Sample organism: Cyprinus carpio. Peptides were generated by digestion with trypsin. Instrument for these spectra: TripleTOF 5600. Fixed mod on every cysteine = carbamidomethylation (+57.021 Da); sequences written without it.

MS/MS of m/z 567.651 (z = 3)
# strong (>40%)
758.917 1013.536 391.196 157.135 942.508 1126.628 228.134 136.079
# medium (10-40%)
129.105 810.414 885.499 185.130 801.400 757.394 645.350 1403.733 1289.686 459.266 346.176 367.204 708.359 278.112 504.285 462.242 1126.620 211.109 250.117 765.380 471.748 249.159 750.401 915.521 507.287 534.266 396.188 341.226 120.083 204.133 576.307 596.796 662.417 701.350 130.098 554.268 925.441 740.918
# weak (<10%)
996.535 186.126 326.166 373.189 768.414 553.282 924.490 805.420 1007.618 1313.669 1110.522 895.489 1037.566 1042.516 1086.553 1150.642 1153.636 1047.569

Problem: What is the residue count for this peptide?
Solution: A total of 15 residues.

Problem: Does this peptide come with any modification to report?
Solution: Negative.

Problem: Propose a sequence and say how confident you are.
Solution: AILNYIAGKYNLYGK [0.99]

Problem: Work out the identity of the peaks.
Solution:
204.133	y2 +GK
367.204	y3 +Y
757.394	y6 +YNL
885.499	y7 +K
942.508	y8 +G
471.748	y8++
1013.536	y9 +A
1126.628	y10 +I
1289.686	y11 +Y
645.350	y11++
1403.733	y12 +N
758.917	y13++ +L
185.130	b2 +AI
186.126	y2-H2O
750.401	y13-NH3++
157.135	a2
228.134	int(LN)
278.112	int(NY)
391.196	int(LNY)
504.285	int(ILNY)

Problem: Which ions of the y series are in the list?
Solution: y2, y3, y6, y7, y8, y9, y10, y11, y12 and y13.